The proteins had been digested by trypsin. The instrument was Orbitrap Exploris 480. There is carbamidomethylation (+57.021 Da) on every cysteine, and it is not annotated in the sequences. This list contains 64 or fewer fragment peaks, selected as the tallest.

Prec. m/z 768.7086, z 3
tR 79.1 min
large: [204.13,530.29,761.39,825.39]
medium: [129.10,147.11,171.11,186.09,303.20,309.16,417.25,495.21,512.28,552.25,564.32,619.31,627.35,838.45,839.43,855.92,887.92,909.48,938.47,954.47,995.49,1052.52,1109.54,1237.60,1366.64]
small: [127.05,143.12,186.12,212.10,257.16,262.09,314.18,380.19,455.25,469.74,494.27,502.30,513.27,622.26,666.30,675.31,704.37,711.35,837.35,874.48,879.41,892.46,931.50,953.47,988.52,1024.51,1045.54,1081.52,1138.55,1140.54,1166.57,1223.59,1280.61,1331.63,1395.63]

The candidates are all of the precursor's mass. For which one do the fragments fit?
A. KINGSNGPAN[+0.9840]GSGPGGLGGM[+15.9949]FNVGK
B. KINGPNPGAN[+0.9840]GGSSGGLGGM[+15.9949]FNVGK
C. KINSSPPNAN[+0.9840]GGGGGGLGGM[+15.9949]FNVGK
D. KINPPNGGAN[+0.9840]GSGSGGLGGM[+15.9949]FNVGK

Which one? C, KINSSPPNAN[+0.9840]GGGGGGLGGM[+15.9949]FNVGK. Count of matched b and y ions: 14 for A, 12 for B, 27 for C and 12 for D.

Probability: 99%
What each peak is:
129.10 → y1-H2O
143.12 → internal-GL-CO
147.11 → y1
171.11 → internal-GL
186.09 → internal-NA
186.12 → y2-H2O
204.13 → y2
212.10 → internal-PN
262.09 → internal-GGM[+15.9949]
303.20 → y3
309.16 → internal-PPN
314.18 → b6++
380.19 → internal-PPNA
417.25 → y4
455.25 → b9++
469.74 → y9++
502.30 → a5
512.28 → b5-H2O
513.27 → b5-NH3
530.29 → b5
564.32 → y5
627.35 → b6
675.31 → b16-NH3++
704.37 → y7-CH4SO
711.35 → y6
761.39 → y8-CH4SO
825.39 → y8
838.45 → b8
855.92 → y20-CH4SO++
874.48 → y9-CH4SO
879.41 → y20-NH3++
887.92 → y20++
892.46 → b9-NH3
909.48 → b9
931.50 → y10-CH4SO
938.47 → y9
988.52 → y11-CH4SO
995.49 → y10
1024.51 → b10
1045.54 → y12-CH4SO
1052.52 → y11
1081.52 → b11
1109.54 → y12
1138.55 → b12
1166.57 → y13
1223.59 → y14
1280.61 → y15
1331.63 → y16-CH4SO
1366.64 → b16
1395.63 → y16